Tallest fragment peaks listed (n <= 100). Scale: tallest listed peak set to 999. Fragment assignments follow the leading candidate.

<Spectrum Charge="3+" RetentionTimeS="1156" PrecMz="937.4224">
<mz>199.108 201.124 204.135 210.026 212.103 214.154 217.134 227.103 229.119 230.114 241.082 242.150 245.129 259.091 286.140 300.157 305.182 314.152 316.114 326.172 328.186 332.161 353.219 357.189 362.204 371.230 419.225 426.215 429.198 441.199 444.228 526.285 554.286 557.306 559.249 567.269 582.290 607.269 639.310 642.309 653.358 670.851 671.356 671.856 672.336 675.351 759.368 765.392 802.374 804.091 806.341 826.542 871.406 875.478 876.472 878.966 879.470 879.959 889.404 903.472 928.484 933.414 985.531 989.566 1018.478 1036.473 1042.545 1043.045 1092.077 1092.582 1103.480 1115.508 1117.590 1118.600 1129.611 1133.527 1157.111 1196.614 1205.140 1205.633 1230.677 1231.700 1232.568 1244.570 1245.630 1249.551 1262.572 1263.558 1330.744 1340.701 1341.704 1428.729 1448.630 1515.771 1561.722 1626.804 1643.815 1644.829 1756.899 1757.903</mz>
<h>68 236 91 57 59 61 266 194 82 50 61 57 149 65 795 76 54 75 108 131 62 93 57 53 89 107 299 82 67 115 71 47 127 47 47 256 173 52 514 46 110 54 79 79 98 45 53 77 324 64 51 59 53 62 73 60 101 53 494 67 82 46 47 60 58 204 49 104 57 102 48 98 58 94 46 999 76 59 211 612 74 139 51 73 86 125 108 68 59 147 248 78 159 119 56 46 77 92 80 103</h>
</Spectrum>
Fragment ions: none made
Rank 1: no reliable match
Precursor neutral mass: 2809.245 Da

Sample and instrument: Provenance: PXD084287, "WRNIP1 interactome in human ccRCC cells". The sample derives from Homo sapiens. WRNIP1 was immunoprecipitated from human clear cell renal cell carcinoma 786-O cells, treated with the proteasome inhibitor MG132, to identify its binding partners by mass spectrometry. The peptides come from proteins digested with trypsin. Acquisition: HCD on Q Exactive HF.